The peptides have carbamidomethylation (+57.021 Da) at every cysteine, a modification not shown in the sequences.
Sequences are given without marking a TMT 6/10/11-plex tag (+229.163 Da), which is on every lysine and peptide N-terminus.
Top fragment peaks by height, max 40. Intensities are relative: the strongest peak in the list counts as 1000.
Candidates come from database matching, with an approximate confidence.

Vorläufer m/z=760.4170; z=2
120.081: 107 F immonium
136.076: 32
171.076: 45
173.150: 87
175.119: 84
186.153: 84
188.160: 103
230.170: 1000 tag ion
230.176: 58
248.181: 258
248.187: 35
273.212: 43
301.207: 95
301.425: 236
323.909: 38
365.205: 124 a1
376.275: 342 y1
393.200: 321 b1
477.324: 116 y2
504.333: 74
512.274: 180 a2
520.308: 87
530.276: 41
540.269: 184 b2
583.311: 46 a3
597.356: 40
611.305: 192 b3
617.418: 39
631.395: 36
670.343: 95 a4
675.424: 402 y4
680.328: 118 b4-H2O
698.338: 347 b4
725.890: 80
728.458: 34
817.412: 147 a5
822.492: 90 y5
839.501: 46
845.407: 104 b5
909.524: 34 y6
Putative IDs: {"M[Dioxidation]FASFPTTK": 0.90}
Precursor mass error: +2.4 ppm; Matched intensity: 70%; Backbone bonds with an ion: 7 of 8; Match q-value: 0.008; Neutral mass: 1518.819 Da

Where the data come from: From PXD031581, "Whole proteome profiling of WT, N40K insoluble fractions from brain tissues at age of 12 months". The sample analysed here came from Mus musculus. The sample: run type: fraction series; material: hippocampus; time: 12 months of age; extract: RIPA-insoluble fraction (8 M urea, 2% SDS); tmt mix: wild type and N40K transgenic; fraction: 30. The proteins had been digested by trypsin. Fragmentation was carried out by HCD, with Q Exactive HF as the instrument.